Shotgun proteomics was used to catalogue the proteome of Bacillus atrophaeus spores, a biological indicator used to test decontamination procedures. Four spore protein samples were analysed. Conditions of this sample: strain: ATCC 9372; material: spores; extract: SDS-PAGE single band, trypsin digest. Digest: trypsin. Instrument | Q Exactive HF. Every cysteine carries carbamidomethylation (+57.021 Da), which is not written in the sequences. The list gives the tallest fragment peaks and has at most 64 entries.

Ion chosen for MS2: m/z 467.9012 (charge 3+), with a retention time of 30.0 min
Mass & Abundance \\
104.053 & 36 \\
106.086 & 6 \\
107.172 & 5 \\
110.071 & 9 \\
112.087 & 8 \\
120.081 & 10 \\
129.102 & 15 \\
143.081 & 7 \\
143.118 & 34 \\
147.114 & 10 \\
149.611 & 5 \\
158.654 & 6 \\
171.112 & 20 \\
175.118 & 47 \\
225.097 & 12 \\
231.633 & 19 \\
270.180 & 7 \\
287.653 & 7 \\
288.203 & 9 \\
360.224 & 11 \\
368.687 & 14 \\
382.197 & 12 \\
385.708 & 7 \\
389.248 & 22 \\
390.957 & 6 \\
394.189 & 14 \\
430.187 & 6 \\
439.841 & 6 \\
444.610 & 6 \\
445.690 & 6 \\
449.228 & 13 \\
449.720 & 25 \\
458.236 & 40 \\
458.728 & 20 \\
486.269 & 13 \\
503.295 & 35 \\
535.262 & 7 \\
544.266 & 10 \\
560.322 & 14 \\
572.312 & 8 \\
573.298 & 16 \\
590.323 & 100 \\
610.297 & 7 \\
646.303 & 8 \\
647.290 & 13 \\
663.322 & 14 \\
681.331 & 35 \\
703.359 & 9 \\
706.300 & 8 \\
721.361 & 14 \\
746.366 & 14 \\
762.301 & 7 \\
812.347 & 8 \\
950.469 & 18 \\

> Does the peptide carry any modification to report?
No, there is none to report.

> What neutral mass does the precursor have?
By the relation M = (m/z − 1.00728) × 3, M is 1400.682 Da.

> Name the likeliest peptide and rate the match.
#1 LNSHGTAMSNTLR (confidence 99%)

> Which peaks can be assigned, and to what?
175.118 y(1) | 288.203 y(2) | 389.248 y(3) | 503.295 y(4) | 590.323 y(5) | 721.361 y(6) | 950.469 y(9) | 544.266 y(10)++ | 610.297 b(6) | 681.331 b(7) | 486.269 y(4)-NH3 | 572.312 y(5)-H2O | 573.298 y(5)-NH3 | 703.359 y(6)-H2O | 535.262 y(10)-H2O++ | 663.322 b(7)-H2O | 225.097 internal-SH | 104.053 immonium M | 110.071 immonium H | 112.087 immonium R-NH3

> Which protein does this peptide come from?
Exporter (BATR1942_02105, A0ABM5LUN2), residues 393 to 405.

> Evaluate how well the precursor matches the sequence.
Calculation gives m/z 467.9016, hence an error of -0.9 ppm.

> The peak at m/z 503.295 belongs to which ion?
The identity of the m/z 503.295 peak is y(4): the last 4 residues (NTLR), charge 1+.

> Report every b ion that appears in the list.
b6 and b7.